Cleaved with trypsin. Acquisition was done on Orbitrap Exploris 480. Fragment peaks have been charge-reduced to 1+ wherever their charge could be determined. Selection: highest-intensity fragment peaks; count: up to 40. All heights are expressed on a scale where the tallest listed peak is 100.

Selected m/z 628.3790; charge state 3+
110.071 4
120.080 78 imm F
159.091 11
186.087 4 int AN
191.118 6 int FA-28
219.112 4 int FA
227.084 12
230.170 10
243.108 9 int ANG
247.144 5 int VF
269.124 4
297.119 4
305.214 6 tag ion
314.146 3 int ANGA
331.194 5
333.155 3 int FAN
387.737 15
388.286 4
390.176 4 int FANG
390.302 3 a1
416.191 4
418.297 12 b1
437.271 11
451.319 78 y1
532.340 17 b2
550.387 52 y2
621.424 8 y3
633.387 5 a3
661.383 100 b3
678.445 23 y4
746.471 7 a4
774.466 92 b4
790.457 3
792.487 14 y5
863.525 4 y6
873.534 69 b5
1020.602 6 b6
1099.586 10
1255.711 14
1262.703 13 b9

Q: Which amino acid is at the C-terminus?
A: Lysine, symbol K.

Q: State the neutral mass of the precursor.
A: M = (m/z − 1.00728) × 3 = 1882.115 Da.

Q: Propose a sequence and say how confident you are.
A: (tmtpro)-INEIVFANGAVK(tmtpro)
Chance of being right: 99%

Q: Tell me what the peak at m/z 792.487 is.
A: The m/z 792.487 peak is y5, meaning the last 5 residues (NGAVK), charge 1+.

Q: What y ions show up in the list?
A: y1, y2, y3, y4, y5 and y6.

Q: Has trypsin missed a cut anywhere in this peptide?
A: None were missed.